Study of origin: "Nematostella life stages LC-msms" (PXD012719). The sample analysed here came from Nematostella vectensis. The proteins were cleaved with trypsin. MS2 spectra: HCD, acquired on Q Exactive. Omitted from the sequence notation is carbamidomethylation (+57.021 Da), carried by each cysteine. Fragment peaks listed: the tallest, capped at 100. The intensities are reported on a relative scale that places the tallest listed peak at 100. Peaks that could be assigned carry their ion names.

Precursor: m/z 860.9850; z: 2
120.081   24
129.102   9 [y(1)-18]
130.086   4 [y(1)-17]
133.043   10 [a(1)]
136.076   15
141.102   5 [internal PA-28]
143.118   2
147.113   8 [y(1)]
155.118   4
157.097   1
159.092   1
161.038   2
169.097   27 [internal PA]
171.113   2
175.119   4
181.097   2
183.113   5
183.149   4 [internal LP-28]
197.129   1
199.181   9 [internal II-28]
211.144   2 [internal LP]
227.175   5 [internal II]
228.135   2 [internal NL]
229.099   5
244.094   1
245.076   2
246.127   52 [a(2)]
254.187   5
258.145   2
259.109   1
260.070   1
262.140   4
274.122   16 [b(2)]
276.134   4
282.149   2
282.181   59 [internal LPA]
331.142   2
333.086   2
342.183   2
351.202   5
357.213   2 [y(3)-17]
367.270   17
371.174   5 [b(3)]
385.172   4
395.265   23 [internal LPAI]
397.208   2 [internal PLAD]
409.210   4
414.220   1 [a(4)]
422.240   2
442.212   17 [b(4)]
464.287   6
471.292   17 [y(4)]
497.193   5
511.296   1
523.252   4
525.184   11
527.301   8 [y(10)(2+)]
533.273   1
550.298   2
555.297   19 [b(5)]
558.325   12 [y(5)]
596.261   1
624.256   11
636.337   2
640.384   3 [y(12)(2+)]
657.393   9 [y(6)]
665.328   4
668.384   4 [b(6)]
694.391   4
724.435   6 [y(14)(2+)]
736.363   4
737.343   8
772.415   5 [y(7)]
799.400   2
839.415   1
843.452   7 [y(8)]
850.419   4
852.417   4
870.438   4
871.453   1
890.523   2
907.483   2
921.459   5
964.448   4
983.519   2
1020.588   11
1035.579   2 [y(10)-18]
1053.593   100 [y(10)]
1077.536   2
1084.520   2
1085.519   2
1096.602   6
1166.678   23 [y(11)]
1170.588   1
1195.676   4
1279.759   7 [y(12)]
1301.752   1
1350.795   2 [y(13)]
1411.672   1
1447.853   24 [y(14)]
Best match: CLPAIIPLADVSPNLK
Match confidence: confident
PTMs: only the fixed ones
Theoretical neutral mass: 1719.9593 Da
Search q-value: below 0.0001
Protein match: Pteridine reductase (NEMVEDRAFT_v1g203195, A7RWI1)
Protein's organism: Nematostella vectensis
Precursor neutral mass: 1719.955 Da